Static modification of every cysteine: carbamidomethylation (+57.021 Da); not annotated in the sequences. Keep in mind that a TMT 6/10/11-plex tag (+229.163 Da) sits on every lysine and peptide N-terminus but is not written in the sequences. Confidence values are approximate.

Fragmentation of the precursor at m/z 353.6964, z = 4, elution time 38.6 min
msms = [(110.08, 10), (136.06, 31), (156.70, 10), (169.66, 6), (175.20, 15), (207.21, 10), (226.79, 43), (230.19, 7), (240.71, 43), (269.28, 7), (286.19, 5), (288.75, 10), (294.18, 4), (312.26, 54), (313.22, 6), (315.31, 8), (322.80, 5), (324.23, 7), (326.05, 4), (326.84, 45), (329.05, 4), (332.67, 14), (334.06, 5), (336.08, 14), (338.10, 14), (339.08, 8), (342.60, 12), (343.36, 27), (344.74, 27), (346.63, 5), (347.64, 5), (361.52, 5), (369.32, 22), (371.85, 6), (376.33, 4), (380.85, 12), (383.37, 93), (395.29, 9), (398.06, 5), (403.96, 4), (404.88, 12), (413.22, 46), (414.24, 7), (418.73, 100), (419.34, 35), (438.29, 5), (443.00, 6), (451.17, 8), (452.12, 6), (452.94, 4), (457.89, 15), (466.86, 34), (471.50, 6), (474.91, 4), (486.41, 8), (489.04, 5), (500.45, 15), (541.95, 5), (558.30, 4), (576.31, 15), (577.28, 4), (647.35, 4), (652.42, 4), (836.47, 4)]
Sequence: LHGDLAYTHR [99%]
Formula: C60[13C]4H99N18[15N]O17
Calculated monoisotopic mass: 1410.7571 Da
Error: -0.4 ppm
Fragment matches: 175.20 [y1 +R]; 312.26 [y2 +H]; 156.70 [y2^2]; 413.22 [y3 +T]; 207.21 [y3^2]; 576.31 [y4 +Y]; 288.75 [y4^2]; 647.35 [y5 +A]; 324.23 [y5^2]; 380.85 [y6^2 +L]; 438.29 [y7^2 +D]; 466.86 [y8^2 +G]; 343.36 [b1 +L]; 240.71 [b2^2 +H]; 269.28 [b3^2 +G]; 652.42 [b4 +D]; 326.84 [b4^2]; 383.37 [b5^2 +L]; 836.47 [b6 +A]; 418.73 [b6^2]; 500.45 [b7^2 +Y]; 395.29 [y3-18]; 558.30 [y4-18]; 457.89 [y8-18^2]; 110.08 [Imm-H]; 136.06 [Imm-Y]; 414.24 [y3 isotope]; 577.28 [y4 isotope]

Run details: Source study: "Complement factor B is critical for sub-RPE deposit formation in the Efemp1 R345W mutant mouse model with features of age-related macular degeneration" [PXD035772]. Sampled organism(s): Mus musculus. Enzyme: trypsin. The instrument was Orbitrap Fusion Lumos, and the fragmentation method was CID. Fragments were measured at unit resolution, so match them within 0.5 m/z.